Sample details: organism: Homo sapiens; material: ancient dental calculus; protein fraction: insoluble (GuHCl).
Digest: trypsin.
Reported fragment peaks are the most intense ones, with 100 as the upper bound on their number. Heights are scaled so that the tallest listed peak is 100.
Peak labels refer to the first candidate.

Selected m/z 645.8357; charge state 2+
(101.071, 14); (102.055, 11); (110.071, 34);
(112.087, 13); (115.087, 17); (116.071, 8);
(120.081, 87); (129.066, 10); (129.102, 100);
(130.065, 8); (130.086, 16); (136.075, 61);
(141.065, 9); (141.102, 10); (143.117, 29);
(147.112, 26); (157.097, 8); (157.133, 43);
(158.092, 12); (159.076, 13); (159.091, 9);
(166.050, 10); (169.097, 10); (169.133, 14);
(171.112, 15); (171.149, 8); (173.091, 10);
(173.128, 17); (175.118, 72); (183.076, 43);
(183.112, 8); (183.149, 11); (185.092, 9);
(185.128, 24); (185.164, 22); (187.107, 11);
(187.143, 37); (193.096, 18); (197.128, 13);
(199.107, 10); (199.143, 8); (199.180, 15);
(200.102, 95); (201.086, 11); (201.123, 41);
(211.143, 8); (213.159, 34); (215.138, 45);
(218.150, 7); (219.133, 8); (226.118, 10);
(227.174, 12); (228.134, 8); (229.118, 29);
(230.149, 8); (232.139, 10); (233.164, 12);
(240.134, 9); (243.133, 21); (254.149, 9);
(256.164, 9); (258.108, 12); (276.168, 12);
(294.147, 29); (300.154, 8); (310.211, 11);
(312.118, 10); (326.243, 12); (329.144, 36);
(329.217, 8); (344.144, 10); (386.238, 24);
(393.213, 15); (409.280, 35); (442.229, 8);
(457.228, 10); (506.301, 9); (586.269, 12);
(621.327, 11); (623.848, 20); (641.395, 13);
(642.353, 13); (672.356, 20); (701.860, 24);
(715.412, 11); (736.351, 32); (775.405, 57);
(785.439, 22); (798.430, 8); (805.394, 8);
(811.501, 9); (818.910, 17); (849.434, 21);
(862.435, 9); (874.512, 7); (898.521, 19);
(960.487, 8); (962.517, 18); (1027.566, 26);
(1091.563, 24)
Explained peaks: 147.112 -> y1+ +K, 294.147 -> y2+ +M[Oxidation], 393.213 -> y3+ +V, 506.301 -> y4+ +I, 621.327 -> y5+ +N[Deamidated], 736.351 -> y6+ +D, 849.434 -> y7+ +I, 962.517 -> y8+ +L, 1091.563 -> y9+ +E, 200.102 -> b2+ +AQ, 329.144 -> b3+ +E, 442.229 -> b4+ +L, 129.102 -> y1-H2O+, 130.086 -> y1-NH3+, 230.149 -> y2-CH4SO+, 329.217 -> y3-CH4SO+, 672.356 -> y6-CH4SO+, 785.439 -> y7-CH4SO+, 898.521 -> y8-CH4SO+, 1027.566 -> y9-CH4SO+, 183.076 -> b2-NH3+, 312.118 -> b3-NH3+, 344.144 -> internal IDN[Deamidated], 457.228 -> internal LIDN[Deamidated], 101.071 -> imm. Q, 102.055 -> imm. E
Putative IDs:
1) AQELIDN[Deamidated]IVM[Oxidation]K (almost certain)
Modified residues: deamidation on N7 and oxidation on M10
Chemical formula: C55H95N13O20S
Monoisotopic mass: 1289.6537 Da
Mass error: +2.4 ppm
Share of listed intensity explained: 33%
Precursor neutral mass: 1289.657 Da